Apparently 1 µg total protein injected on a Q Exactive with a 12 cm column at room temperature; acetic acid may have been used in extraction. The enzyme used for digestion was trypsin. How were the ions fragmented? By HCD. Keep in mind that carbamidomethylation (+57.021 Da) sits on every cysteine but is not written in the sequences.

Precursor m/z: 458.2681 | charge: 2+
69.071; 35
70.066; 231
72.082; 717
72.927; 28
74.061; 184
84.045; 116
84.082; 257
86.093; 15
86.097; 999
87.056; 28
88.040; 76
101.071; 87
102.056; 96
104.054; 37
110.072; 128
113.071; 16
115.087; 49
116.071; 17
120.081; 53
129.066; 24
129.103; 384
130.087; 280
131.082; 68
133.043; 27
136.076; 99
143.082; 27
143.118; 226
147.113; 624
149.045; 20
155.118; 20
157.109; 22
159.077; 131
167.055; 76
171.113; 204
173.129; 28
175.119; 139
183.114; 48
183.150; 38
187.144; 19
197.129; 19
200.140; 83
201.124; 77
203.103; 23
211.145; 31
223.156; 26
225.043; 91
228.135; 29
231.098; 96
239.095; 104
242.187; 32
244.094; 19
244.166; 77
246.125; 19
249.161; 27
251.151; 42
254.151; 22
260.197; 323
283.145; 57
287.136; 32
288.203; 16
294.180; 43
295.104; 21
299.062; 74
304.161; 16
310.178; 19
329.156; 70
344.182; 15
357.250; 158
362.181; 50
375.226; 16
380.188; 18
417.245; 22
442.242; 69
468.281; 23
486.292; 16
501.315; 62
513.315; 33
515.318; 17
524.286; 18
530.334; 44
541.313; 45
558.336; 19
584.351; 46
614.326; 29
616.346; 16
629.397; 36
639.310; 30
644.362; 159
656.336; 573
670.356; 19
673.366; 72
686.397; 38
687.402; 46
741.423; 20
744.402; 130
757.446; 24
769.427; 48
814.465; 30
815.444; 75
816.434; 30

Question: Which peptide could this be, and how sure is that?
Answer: RGDLVDIK
Probability: 0.95

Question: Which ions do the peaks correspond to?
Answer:
* 147.113 = y1+
* 260.197 = y2+
* 375.226 = y3+
* 329.156 = b3+
* 442.242 = b4+
* 541.313 = b5+
* 656.336 = b6+
* 769.427 = b7+
* 129.103 = y1-H2O+
* 130.087 = y1-NH3+
* 242.187 = y2-H2O+
* 741.423 = y7-H2O+
* 524.286 = b5-NH3+
* 639.310 = b6-NH3+
* 513.315 = a5+
* 72.082 = imm V
* 84.082 = imm K-NH3
* 86.097 = imm L/I
* 88.040 = imm D

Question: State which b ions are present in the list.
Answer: b3, b4, b5, b6 and b7.

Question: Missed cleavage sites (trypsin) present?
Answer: No cut occurred after R1, so the count is 1.